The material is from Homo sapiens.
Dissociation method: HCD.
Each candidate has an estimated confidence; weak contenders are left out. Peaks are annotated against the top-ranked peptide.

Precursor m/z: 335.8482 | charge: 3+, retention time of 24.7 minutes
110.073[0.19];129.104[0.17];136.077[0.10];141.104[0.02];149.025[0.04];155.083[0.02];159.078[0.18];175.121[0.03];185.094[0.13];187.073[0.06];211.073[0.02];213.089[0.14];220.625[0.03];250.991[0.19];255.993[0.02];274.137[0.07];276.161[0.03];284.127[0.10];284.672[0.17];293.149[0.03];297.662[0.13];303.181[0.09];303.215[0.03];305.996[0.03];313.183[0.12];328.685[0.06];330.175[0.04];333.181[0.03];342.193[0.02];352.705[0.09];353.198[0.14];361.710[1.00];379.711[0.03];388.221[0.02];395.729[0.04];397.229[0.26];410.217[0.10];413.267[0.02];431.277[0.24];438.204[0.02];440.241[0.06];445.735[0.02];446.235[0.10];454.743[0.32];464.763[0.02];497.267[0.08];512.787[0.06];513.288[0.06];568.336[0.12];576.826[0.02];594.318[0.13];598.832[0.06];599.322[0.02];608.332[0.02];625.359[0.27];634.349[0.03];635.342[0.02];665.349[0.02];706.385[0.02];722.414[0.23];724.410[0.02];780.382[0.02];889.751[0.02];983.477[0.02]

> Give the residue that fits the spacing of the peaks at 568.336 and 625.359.
The difference is 57.023, which corresponds to glycine (G), residue mass 57.021.

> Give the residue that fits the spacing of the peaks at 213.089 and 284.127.
They sit 71.038 apart, and that matches alanine (A) (residue mass 71.037).

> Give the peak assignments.
y2: 303.22
y3: 431.28
y4: 568.34
y4++: 284.67
y5: 625.36
y5++: 313.18
y6: 722.41
y6++: 361.71
y7++: 397.23
y8++: 454.74
b2: 213.09
b3: 284.13
b5: 438.20
y1-H2O: 129.10
y3-H2O: 413.27
y4-NH3++: 276.16
y5-NH3: 608.33
y6-NH3++: 353.20
y8-H2O++: 445.74
y8-NH3++: 446.24
a2: 185.09
precursor-NH3+++: 330.18
int PG: 155.08
int DA-CO: 159.08
int DA: 187.07
imm. H: 110.07

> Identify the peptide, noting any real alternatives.
PDAPGHQRK
Match confidence: secure
Alternative assignments: nothing close

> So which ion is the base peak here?
The ion y6++ gives the peak at m/z 361.710; it corresponds to the last 6 residues (PGHQRK), charge 2+.

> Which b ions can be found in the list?
b2, b3 and b5.

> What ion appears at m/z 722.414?
What appears at m/z 722.414 is y6, namely the last 6 residues (PGHQRK), charge 1+.

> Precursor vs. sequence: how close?
The error is +7.5 ppm, given a calculated m/z of 335.8457.